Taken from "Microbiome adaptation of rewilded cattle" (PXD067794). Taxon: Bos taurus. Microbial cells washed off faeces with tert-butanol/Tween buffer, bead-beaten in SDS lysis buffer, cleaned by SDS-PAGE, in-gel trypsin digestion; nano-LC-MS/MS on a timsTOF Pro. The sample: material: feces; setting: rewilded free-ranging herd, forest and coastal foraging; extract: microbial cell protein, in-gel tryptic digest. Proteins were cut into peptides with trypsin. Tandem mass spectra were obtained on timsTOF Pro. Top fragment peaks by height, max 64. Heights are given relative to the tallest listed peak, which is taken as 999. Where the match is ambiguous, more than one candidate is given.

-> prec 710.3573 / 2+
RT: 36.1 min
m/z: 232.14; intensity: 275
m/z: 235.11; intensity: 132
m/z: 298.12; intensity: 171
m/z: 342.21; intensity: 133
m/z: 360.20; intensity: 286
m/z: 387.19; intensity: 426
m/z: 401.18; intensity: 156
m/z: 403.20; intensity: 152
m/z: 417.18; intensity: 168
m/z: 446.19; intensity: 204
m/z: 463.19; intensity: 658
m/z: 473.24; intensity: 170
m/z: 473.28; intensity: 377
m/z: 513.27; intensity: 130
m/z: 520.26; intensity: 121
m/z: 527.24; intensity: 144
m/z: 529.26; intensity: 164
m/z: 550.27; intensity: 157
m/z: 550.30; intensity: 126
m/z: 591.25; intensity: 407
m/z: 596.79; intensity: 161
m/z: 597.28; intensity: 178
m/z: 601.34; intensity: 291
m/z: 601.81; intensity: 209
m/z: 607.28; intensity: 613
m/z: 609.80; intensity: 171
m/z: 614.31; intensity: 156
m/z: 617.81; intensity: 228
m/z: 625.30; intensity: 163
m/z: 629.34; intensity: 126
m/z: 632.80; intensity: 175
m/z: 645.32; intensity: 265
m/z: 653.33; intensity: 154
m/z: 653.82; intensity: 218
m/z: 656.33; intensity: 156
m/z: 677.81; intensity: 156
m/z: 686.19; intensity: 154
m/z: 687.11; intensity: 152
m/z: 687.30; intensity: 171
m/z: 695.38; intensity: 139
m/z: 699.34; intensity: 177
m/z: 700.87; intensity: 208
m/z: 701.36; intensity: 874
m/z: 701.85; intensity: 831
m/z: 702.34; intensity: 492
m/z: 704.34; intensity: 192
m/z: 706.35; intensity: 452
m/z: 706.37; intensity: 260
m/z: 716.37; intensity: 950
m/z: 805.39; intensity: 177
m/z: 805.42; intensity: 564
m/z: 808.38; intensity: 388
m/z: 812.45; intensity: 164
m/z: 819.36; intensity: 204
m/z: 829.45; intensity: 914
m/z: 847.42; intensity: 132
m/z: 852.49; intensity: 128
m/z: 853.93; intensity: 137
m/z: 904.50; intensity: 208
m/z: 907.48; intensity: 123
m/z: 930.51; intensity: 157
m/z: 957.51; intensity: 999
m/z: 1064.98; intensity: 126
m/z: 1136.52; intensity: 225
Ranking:
* [Carbamidomethyl]-GSNFQLDQLQGR [0.80]
Neutral mass: 1418.700 Da
Identified fragments: 232.14 -> y2 | 360.20 -> y3 | 463.19 -> b4 | 473.28 -> y4 | 591.25 -> b5 | 601.34 -> y5 | 653.33 -> y11^2 | 687.30 -> b6-NH3 | 699.34 -> y6-NH3 | 701.36 -> parent-H2O^2 | 701.85 -> parent-NH3^2 | 704.34 -> b6 | 716.37 -> y6 | 819.36 -> b7 | 829.45 -> y7 | 957.51 -> y8